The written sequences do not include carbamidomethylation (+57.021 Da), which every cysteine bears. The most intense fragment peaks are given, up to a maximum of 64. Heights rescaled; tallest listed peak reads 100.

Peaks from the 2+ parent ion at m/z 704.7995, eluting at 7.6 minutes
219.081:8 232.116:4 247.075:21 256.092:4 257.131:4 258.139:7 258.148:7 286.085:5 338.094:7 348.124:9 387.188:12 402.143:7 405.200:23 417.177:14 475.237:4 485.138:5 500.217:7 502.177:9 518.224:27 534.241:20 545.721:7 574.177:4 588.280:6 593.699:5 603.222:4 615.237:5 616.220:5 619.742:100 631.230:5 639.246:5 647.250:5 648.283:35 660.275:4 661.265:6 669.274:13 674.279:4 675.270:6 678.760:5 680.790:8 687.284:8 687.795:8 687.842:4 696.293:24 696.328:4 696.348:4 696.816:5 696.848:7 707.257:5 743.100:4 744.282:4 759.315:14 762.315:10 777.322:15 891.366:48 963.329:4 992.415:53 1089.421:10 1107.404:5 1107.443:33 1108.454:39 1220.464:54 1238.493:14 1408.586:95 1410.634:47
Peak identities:
* 405.20 = y3
* 534.24 = y4
* 648.28 = y5
* 777.32 = y6
* 891.37 = y7
* 992.42 = y8
* 1107.44 = y9
* 1238.49 = y10
* 619.74 = y10^2+
* 669.27 = y11^2+
* 417.18 = b4
* 518.22 = b5
* 258.15 = y2-18
* 387.19 = y3-18
* 759.32 = y6-18
* 1089.42 = y9-18
* 545.72 = y9-17^2+
* 1220.46 = y10-18
* 660.28 = y11-18^2+
* 500.22 = b5-18
* 615.24 = b6-17
* 744.28 = b7-17
* 696.29 = precursor-17^2+
* 1408.59 = precursor
* 219.08 = int. MD-28
* 247.08 = int. MD
* 348.12 = int. MDT
* 502.18 = int. ENEE
* 1108.45 = y9 iso1
Proposed peptide: AVMDTNENEEEK
Confidence: 0.99
PTMs: none | Formula: C55H89N15O26S | Calculated monoisotopic mass: 1407.5824 Da | Precursor mass error: +1.5 ppm | Backbone bonds with an ion: 9 of 11 | Protein match: Flavin carrier protein 2 (FLC2, P39719) | Protein positions: 651-662 | Taxon: Saccharomyces cerevisiae | Precursor neutral mass: 1407.584 Da | Stretches of unproven order: E10-K12

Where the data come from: The material is from Saccharomyces cerevisiae. Sample conditions: strain: BY4741; material: isolated vacuoles; genotype: vps35 deletion; time: stationary phase. Protease used: trypsin. The peptides were measured on timsTOF Pro.